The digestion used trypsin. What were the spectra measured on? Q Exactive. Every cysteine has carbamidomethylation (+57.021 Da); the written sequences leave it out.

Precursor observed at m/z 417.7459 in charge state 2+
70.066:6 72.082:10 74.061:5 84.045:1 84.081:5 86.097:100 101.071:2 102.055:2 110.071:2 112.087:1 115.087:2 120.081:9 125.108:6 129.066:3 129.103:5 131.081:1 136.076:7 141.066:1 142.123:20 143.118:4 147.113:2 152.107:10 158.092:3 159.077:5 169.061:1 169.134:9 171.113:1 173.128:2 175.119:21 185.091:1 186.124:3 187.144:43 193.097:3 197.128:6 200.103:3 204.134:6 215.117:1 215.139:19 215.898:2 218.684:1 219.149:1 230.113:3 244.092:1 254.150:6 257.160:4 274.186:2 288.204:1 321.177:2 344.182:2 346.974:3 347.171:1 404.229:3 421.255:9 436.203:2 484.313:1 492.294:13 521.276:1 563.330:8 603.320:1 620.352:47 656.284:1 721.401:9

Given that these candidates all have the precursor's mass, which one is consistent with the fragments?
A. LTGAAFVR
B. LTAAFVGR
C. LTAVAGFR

A = LTGAAFVR.

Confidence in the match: 99%
Annotated peaks: 175.119 [y(1)], 274.186 [y(2)], 421.255 [y(3)], 492.294 [y(4)], 563.330 [y(5)], 620.352 [y(6)], 721.401 [y(7)], 215.139 [b(2)], 158.092 [y(1)-NH3], 257.160 [y(2)-NH3], 404.229 [y(3)-NH3], 603.320 [y(6)-NH3], 197.128 [b(2)-H2O], 254.150 [b(3)-H2O], 187.144 [a(2)], 101.071 [int. GA-CO], 129.066 [int. GA], 131.081 [int. TG-CO], 141.066 [int. TG-H2O], 159.077 [int. TG], 200.103 [int. GAA], 230.113 [int. TGA], 347.171 [int. GAAF], 72.082 [V immonium], 74.061 [T immonium], 86.097 [L/I immonium], 112.087 [R-NH3 immonium], 120.081 [F immonium]